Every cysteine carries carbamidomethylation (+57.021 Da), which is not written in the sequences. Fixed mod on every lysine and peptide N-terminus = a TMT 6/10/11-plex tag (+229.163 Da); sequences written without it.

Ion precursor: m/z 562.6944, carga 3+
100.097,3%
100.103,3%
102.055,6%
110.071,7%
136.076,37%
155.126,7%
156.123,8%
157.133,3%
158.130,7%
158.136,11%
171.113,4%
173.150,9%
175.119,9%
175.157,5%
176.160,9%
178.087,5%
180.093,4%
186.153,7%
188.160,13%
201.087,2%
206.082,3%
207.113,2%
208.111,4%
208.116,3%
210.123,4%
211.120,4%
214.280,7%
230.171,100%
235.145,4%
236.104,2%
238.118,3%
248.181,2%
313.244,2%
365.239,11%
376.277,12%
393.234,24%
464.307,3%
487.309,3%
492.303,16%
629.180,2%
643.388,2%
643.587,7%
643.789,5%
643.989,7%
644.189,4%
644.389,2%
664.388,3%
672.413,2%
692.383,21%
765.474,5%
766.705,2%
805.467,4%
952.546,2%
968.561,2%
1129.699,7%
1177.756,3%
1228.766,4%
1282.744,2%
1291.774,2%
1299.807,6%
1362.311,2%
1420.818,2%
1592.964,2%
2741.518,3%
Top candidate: LAEKTQVAIVR
Probability: 0.90
Modified residues: only the fixed ones
Formula: C70[13C]8H138N18[15N]2O20
Mass error: +0.5 ppm
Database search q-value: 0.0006
Residues the ladder does not order: A2-Q6, I9-V10
Annotated peaks:
102.055 Imm-E
175.119 y_1
230.171 whole tag
672.413 y_10++
1129.699 b_6
1228.766 b_7
1299.807 b_8

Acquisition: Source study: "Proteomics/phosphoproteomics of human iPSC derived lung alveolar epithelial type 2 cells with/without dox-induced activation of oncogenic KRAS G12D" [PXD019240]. This sample is of Homo sapiens origin. Recorded for this sample: strain: iPSC line with NKX2-1 GFP and SFTPC tdTomato reporters; material: iPSC-derived alveolar epithelial type 2 cells; genotype: doxycycline-inducible KRAS G12D in AAVS1; extract: whole proteome; tmt mix: doxycycline vs vehicle. Protein digestion was performed with trypsin. Run on Q Exactive HF-X. Multiply charged fragments may be listed at their singly charged m/z, since the data were charge-deconvoluted.